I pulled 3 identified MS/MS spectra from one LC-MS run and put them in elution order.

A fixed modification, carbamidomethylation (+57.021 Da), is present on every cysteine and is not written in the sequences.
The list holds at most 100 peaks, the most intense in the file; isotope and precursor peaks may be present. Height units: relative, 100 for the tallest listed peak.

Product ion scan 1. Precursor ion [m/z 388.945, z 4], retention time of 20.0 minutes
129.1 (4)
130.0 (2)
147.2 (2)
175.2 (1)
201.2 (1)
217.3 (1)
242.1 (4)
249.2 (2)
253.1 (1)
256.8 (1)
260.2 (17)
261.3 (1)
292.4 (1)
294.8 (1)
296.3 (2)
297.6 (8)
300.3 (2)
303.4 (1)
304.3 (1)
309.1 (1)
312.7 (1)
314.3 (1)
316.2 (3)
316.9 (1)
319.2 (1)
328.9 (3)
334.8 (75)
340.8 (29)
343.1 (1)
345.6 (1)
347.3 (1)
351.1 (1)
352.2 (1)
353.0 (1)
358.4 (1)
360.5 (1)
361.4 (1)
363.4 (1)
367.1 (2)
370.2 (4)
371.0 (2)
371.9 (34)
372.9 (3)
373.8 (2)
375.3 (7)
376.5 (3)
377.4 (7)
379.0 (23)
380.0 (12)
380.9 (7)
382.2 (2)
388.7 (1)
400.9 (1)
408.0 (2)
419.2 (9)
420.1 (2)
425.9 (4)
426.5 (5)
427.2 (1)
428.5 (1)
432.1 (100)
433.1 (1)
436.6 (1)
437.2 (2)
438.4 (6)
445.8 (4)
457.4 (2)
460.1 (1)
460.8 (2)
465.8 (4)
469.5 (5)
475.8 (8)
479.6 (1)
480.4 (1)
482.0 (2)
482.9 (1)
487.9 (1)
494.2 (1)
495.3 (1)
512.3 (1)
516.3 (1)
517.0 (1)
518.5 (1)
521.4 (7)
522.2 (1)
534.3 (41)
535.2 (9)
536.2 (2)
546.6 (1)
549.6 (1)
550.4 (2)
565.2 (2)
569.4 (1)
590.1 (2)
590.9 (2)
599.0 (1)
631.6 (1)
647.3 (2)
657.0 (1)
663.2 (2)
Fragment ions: 147.2 y1+ | 260.2 y2+ | 340.8 y8+++ | 375.3 y3+ | 377.4 y6++ | 379.0 y9+++ | 419.2 b3+ | 420.1 b3+ isotope | 432.1 b10+++ | 445.8 y7++ | 521.4 b8++ | 534.3 b4+ | 535.2 b4+ isotope | 647.3 b10++ | 663.2 b5+
Top candidate: RFDDEHIQHDIK
Certainty: 0.99
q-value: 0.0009
Residues whose order the peaks leave open: R1-D3, I7-Q8

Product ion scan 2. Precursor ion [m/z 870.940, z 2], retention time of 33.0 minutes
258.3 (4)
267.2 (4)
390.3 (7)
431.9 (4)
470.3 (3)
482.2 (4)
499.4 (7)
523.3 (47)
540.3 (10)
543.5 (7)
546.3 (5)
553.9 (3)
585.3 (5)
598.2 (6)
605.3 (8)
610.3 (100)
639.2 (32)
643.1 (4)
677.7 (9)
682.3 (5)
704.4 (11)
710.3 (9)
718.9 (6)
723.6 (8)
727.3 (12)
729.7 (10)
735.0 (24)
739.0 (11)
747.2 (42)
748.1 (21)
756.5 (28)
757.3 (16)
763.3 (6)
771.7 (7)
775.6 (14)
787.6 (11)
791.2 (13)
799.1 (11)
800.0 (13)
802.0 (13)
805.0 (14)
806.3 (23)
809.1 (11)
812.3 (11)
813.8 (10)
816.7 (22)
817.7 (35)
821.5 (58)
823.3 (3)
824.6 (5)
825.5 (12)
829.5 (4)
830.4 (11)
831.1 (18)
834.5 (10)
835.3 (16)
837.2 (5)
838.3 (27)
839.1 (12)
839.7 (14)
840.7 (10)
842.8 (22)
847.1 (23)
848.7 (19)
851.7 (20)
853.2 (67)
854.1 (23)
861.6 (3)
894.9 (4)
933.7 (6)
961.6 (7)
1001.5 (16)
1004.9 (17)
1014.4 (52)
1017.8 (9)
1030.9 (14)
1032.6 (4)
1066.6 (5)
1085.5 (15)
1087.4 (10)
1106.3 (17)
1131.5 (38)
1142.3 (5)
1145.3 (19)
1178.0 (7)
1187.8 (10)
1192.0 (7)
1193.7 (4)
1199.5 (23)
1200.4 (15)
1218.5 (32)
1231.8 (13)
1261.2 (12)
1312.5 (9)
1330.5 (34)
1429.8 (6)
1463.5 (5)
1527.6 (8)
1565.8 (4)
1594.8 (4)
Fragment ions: 390.3 y3-H2O+ | 523.3 y4+ | 610.3 y5+ | 639.2 b6-NH3+ | 710.3 b7-NH3+ | 723.6 y6+ | 727.3 b7+ | 821.5 y14++ | 1001.5 b9-NH3+ | 1014.4 y8+ | 1085.5 y9+ | 1131.5 b10+ | 1199.5 y10+ | 1200.4 y10+ isotope | 1218.5 b11+ | 1312.5 y11-H2O+ | 1330.5 y11+ | 1429.8 y12+ | 1594.8 b14+
Top candidate: VVLVMNAYQISDCTK
Certainty: 0.99
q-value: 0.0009
Residues whose order the peaks leave open: V2-L3, Y8-Q9, D12-T14

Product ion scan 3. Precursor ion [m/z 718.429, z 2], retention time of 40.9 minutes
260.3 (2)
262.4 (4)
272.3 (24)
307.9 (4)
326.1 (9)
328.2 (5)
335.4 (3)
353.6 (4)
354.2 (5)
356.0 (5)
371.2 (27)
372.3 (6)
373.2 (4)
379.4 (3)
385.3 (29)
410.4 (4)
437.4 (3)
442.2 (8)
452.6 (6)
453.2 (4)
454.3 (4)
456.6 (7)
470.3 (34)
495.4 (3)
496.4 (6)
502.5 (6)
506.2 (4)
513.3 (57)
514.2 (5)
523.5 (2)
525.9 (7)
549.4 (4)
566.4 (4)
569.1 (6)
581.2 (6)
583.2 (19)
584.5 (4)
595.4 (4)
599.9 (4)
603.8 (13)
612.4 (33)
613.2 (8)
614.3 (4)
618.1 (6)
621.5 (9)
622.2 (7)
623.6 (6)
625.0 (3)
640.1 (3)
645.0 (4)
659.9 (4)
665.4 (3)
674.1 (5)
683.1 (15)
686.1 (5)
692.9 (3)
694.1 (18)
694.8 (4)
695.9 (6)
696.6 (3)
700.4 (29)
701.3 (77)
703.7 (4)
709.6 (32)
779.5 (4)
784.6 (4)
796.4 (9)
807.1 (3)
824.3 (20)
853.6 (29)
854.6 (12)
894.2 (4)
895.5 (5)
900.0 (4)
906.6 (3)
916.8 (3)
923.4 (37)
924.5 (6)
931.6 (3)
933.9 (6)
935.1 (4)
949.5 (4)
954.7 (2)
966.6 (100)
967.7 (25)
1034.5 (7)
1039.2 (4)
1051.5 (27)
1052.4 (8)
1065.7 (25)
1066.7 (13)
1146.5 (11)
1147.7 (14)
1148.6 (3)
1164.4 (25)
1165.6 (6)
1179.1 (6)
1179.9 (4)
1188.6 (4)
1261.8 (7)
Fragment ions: 272.3 y2+ | 371.2 b3+ | 372.3 b3+ isotope | 385.3 y3+ | 442.2 a4+ | 470.3 b4+ | 496.4 y4-NH3+ | 513.3 y4+ | 514.2 y4+ isotope | 583.2 b5+ | 595.4 y5-NH3+ | 612.4 y5+ | 709.6 prec-H2O++ | 824.3 b7+ | 853.6 y7+ | 854.6 y7+ isotope | 923.4 b8+ | 924.5 b8+ isotope | 949.5 y8-NH3+ | 966.6 y8+ | 967.7 y8+ isotope | 1051.5 b9+ | 1052.4 b9+ isotope | 1065.7 y9+ | 1066.7 y9+ isotope | 1146.5 b10-H2O+ | 1147.7 b10-NH3+ | 1148.6 b10-NH3+ isotope | 1164.4 b10+ | 1165.6 b10+ isotope | 1261.8 b11+
Top candidate: CPLVLQLVQLPR
Certainty: 0.99
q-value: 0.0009
Residues whose order the peaks leave open: C1-L3, Q6-L7

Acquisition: The specimen is from Trypanosoma brucei. The study examines whether the Trypanosoma brucei zinc-finger protein UMSBP2 acts as a chromatin remodeler. Proteins binding UMSBP2 were captured from cell lysate on an affinity column carrying UMSBP2, eluted with high salt, separated by SDS-PAGE, and gel bands were identified by LC-MS/MS. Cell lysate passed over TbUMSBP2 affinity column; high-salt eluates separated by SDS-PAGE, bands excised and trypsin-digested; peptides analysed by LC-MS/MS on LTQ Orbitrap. The sample: material: cell lysate; treatment: affinity pull-down with TbUMSBP2 bait; extract: high-salt eluate, SDS-PAGE gel band, tryptic digest. Cleavage enzyme: trypsin. Instrument and fragmentation method: LTQ Orbitrap, CID. Fragments were measured at unit resolution, so match them within 0.5 m/z.